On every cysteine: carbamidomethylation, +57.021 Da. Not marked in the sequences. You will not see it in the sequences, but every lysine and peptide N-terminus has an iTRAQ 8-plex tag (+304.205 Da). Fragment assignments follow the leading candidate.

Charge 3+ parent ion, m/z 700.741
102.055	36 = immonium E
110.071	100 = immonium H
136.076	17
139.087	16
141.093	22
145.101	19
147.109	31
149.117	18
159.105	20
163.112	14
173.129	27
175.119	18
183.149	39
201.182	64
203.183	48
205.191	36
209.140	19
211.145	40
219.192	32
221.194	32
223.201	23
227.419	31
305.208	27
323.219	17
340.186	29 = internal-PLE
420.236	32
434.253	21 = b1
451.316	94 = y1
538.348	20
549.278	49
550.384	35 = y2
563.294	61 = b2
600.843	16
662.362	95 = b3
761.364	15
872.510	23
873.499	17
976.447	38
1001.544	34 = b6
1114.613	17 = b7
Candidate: EEVPLELVEAHVK
Posterior probability: 99%
Molecular formula: C81[13C]14H158N22[15N]2O28
Monoisotopic mass: 2099.2088 Da
Matched intensity: 39%
Cleavages seen: 7 of 12
Stretches of unproven order: P4-E6, V8-H11

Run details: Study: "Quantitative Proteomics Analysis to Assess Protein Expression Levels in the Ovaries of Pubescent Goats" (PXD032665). Derived from Capra hircus. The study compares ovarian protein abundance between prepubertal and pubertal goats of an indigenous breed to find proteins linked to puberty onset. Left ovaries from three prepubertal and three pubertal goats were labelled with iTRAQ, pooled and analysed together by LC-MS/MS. Conditions of this sample: strain: Anhui white goat; material: ovary; itraq mix: prepubertal and pubertal ovaries. Proteins were proteolysed with trypsin. Instrument for these spectra: Q Exactive HF.